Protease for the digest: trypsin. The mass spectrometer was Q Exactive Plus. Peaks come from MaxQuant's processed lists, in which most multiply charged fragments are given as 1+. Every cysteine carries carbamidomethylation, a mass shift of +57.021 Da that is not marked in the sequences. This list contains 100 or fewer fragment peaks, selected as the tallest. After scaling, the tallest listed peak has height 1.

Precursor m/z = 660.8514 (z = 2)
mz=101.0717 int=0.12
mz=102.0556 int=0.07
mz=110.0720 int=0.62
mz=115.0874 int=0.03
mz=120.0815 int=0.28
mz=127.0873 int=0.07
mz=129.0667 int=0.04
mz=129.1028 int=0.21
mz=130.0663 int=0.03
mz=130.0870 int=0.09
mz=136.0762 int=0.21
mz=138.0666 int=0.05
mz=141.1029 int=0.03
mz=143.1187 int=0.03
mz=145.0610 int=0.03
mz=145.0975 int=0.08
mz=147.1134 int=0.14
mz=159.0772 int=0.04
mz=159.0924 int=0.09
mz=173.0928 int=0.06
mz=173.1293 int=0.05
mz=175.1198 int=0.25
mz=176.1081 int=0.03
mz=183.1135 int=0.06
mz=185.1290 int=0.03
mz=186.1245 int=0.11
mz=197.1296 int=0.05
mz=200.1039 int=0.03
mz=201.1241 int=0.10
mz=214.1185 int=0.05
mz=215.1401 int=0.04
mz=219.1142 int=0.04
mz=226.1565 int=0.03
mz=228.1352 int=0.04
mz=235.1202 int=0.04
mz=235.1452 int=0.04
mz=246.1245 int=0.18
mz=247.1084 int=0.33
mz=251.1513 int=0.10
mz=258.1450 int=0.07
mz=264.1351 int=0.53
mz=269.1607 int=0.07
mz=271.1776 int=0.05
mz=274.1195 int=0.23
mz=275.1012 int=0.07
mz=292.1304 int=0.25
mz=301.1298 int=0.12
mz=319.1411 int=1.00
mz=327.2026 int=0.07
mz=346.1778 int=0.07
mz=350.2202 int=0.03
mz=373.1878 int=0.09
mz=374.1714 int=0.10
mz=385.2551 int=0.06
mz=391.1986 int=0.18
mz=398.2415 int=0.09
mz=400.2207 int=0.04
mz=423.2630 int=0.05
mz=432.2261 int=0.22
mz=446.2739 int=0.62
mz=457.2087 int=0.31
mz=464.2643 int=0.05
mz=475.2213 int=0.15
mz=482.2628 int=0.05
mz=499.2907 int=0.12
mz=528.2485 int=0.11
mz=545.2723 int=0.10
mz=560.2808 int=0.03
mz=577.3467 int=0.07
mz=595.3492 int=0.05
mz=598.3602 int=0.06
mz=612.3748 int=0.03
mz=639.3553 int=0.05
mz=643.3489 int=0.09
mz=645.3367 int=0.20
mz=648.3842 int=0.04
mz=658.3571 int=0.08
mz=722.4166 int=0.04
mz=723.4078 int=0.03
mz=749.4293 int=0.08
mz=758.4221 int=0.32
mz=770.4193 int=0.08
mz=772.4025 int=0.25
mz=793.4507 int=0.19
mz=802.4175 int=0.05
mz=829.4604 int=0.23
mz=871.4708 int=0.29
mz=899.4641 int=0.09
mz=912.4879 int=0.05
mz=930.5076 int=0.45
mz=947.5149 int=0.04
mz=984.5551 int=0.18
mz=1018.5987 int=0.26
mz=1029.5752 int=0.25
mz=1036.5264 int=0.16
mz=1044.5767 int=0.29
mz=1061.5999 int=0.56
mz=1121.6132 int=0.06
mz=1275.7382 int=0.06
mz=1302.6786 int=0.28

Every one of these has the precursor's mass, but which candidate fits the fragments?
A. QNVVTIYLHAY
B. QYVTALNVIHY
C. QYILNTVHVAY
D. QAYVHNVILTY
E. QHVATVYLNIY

B
Compare the matched b and y ions: 0 for A, 9 for B, 2 for C, 3 for D and 1 for E.

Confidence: 99%
Annotated peaks: 101.0717: a1, 110.0720: immonium H, 136.0762: immonium Y, 145.0975: internal TA-CO, 173.0928: internal TA, 173.1293: internal VT-CO, 183.1135: internal VT-H2O, 185.1290: internal AL, 186.1245: internal NV-CO, 201.1241: internal VT, 214.1185: internal NV, 228.1352: internal LN, 251.1513: internal IH, 264.1351: a2, 274.1195: b2-H2O, 275.1012: b2-NH3, 292.1304: b2, 301.1298: y2-H2O, 319.1411: y2, 327.2026: internal LNV, 350.2202: internal VIH, 373.1878: b3-H2O, 374.1714: b3-NH3, 391.1986: b3, 398.2415: internal ALNV, 400.2207: internal TALN, 432.2261: y3, 464.2643: internal NVIH, 475.2213: b4-NH3, 545.2723: b5-H2O, 645.3367: y5, 658.3571: b6-H2O, 758.4221: y6, 772.4025: b7-H2O, 829.4604: y7, 871.4708: b8-H2O, 930.5076: y8, 984.5551: b9-H2O, 1029.5752: y9, 1121.6132: b10-H2O